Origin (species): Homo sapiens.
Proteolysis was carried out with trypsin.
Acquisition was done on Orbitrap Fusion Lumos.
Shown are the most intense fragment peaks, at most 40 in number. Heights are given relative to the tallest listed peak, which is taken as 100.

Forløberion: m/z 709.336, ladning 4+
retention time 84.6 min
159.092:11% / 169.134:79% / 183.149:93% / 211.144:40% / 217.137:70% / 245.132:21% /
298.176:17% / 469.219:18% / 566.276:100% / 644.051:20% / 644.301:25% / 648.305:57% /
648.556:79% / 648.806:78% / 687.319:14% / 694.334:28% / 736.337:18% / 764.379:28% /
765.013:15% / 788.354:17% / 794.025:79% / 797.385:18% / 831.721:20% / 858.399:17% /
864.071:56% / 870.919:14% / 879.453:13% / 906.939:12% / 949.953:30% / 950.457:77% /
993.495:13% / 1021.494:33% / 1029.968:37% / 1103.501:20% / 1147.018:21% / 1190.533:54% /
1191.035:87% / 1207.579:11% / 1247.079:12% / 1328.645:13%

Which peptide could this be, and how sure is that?
LMPLSSFC[Carbamidomethyl]SAFHQATYNK[Carbamidomethyl]QPMYR
Reliability: 90%

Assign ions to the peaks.
566.276 y4, 183.149 internal PL-CO, 1191.035 y19++ 13C, 794.025 y19+++, 648.556 y21++++ 13C, 648.806 y21++++ 13C2, 217.137 a2, 648.305 y21++++, 864.071 y21+++, 1190.533 y19++, 211.144 internal PL, 1029.968 y16++, 949.953 y15++, 694.334 y5, 1147.018 y18++, 245.132 b2, 1103.501 y17++, 831.721 y20+++, 469.219 y3, 797.385 y12++, 298.176 internal PLS, 765.013 y18+++, 870.919 y13++, 1328.645 y10, 879.453 y6, 993.495 y7, 1247.079 y20++